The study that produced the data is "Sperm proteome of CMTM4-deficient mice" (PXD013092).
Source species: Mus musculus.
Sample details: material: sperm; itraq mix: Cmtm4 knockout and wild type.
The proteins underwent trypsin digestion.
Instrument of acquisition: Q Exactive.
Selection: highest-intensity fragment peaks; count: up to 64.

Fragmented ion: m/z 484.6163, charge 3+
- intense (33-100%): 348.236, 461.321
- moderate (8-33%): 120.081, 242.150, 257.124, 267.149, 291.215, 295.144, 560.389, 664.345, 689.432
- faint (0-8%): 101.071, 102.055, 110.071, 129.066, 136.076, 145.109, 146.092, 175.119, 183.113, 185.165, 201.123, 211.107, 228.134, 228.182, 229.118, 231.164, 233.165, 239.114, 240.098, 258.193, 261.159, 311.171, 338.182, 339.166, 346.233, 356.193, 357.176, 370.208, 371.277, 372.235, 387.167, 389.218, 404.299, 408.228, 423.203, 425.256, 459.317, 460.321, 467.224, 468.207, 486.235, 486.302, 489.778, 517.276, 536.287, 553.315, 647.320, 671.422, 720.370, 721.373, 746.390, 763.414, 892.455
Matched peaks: 291.215 y1, 348.236 y2, 461.321 y3, 231.164 y3++, 560.389 y4, 689.432 y5, 295.144 b2, 408.228 b3, 536.287 b4, 664.345 b5, 763.414 b6, 892.455 b7, 671.422 y5-H2O, 647.320 b5-NH3, 746.390 b6-NH3, 267.149 a2, 201.123 internal VE-CO, 211.107 internal VE-H2O, 228.134 internal QV, 229.118 internal VE, 233.165 internal FI-CO, 242.150 internal IQ, 257.124 internal QQ, 261.159 internal FI, 339.166 internal QVE-H2O, 356.193 internal QQV, 357.176 internal QVE, 370.208 internal IQQ, 389.218 internal FIQ, 517.276 internal FIQQ, 101.071 imm(Q), 102.055 imm(E), 120.081 imm(F), 145.109 intact tag
Call: FFIQQVEVLGK[+144.1021]
Assignment confidence: high, 99%
Modifications: an iTRAQ 4-plex tag on K11
Formula: C67[13C]3H110N15[15N]O17
Monoisotopic mass: 1450.8306 Da
Mass error: -2.4 ppm
Explained intensity: 80%
Bond coverage: 9 of 10
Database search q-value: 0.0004
From protein: Zona pellucida-binding protein 1 (Zpbp, Q62522)
Location: 268-278